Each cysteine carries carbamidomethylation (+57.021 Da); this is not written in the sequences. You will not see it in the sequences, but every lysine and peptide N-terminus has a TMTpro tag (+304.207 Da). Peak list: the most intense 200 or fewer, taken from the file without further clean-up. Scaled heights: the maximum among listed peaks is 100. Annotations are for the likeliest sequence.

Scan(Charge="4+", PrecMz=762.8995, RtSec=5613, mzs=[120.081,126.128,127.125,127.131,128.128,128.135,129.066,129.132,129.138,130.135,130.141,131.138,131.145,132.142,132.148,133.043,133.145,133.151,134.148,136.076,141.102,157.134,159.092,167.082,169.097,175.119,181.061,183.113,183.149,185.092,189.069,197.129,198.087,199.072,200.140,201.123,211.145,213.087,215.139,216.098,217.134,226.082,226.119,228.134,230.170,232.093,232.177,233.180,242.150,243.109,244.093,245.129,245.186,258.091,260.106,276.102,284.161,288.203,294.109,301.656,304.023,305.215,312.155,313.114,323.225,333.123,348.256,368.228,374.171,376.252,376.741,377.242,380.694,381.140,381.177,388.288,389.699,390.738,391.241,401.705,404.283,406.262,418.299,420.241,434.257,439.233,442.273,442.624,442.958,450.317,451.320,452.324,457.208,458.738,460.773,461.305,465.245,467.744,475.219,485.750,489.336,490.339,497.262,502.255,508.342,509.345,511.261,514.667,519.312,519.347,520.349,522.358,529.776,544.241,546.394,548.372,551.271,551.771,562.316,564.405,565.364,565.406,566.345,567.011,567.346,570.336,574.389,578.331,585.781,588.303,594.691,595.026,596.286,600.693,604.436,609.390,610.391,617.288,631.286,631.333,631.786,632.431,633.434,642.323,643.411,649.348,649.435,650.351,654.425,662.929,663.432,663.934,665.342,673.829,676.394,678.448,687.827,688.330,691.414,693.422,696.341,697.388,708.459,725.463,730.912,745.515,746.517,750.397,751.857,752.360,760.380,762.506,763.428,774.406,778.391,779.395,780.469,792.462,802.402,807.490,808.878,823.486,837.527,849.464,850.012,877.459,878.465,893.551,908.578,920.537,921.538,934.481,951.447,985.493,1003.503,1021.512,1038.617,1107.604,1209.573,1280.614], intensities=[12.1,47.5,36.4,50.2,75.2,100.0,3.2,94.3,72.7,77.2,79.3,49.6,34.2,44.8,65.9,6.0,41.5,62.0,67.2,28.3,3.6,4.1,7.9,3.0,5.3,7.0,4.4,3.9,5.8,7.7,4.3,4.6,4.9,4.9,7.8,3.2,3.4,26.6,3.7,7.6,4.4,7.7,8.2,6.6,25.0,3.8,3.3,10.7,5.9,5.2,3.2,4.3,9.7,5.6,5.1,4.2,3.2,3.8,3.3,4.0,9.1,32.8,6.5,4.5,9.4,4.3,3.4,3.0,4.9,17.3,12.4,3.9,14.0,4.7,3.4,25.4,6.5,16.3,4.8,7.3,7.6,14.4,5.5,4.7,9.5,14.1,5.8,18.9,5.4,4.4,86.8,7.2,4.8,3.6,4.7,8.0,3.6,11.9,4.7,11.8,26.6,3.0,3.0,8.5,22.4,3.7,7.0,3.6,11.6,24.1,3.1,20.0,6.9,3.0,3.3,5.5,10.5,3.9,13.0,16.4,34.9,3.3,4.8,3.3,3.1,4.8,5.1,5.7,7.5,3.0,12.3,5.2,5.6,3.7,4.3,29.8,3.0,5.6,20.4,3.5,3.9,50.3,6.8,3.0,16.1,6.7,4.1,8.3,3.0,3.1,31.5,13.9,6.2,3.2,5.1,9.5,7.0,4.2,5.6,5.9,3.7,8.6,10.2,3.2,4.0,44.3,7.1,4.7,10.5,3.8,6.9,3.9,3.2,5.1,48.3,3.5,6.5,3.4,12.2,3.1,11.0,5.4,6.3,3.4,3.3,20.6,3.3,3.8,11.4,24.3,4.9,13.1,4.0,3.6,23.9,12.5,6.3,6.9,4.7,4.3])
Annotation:
128.135,reporter ion
129.132,reporter ion
451.320,y1
130.141,reporter ion
130.135,reporter ion
128.128,reporter ion
129.138,reporter ion
134.148,reporter ion
132.148,reporter ion
133.151,reporter ion
127.131,reporter ion
131.138,reporter ion
126.128,reporter ion
132.142,reporter ion
133.145,reporter ion
127.125,reporter ion
131.145,reporter ion
305.215,tag ion
631.286,b9^2
564.405,y2
802.402,b5
485.750,b7^2
808.878,b12^2
751.857,b11^2
551.271,b8^2
678.448,y3
401.705,b5^2
452.324,y1 iso1
687.827,b10^2
665.342,b4
133.043,immonium C(cam)
774.406,a5
420.241,b1
688.330,b10^2 iso1
951.447,b15^2
551.771,b8^2 iso1
631.786,b9^2 iso1
752.360,b11^2 iso1
565.406,y2 iso1
546.394,y2-18
807.490,y4
Best hit: DGTSHPAMCLQNIDGLNLENLK
ID confidence: 99%
Modified residues: only the fixed ones | Share of listed intensity explained: 48% | Bond coverage: 14 of 21 | Observed mass: 3047.569 Da
Another precursor seems to contribute: CLLTTVDPDTGIMDK (3+, m/z 763.08): y2 566.345, b2 578.331, b3 691.414, y3 697.388, b4 792.462, b7 1107.604

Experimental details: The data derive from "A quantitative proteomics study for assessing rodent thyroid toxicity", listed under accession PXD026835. The sample was prepared from Rattus norvegicus. Experimental condition: strain: Wistar (RjHan:WI), male; material: liver; fraction: 1. Proteins were proteolysed with trypsin. Precursors were fragmented using HCD; instrument: Q Exactive HF.